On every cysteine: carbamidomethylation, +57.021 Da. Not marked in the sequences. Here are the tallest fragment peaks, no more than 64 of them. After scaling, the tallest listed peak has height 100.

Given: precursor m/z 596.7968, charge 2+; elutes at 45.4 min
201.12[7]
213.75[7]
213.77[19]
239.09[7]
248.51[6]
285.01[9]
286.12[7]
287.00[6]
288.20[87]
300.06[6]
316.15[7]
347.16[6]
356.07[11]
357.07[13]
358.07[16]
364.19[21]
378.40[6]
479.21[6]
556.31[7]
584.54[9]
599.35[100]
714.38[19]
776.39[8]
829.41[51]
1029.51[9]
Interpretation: YK(+72.02)DDPVDLR
Assignment confidence: 90%
Other contenders: none found
Mods: lactylation on K2
Formula: C52H81N13O19
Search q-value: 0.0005
Taxon: Homo sapiens
Order not fixed by the main ion series: Y1-K2, P5-D7, L8-R9
Matched peaks:
201.12[7] [?]
213.75[7] [?]
213.77[19] [?]
239.09[7] [?]
248.51[6] [?]
285.01[9] [?]
286.12[7] [?]
287.00[6] [?]
288.20[87] [y2]
300.06[6] [?]
316.15[7] [int(K(+72.02)D)]
347.16[6] [b2-NH3]
356.07[11] [?]
357.07[13] [?]
358.07[16] [?]
364.19[21] [b2]
378.40[6] [?]
479.21[6] [b3]
556.31[7] [?]
584.54[9] [?]
599.35[100] [y5]
714.38[19] [y6]
776.39[8] [?]
829.41[51] [y7]
1029.51[9] [?]

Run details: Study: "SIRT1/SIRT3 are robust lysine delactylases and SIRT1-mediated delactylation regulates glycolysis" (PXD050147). The sample derives from Homo sapiens. HepG2 cell lysates were digested in solution with trypsin. Peptides were enriched with pan anti-Kla or pan anti-Kac antibody beads in NETN buffer, eluted with 0.1% TFA, and analysed label-free on a Q Exactive HF. The sample: strain: HepG2; material: cells; health: hepatoblastoma; genotype: wild type; extract: lysine lactylation peptide enrichment (pan anti-Kla). The digest was prepared with trypsin. Acquisition: HCD on Q Exactive HF.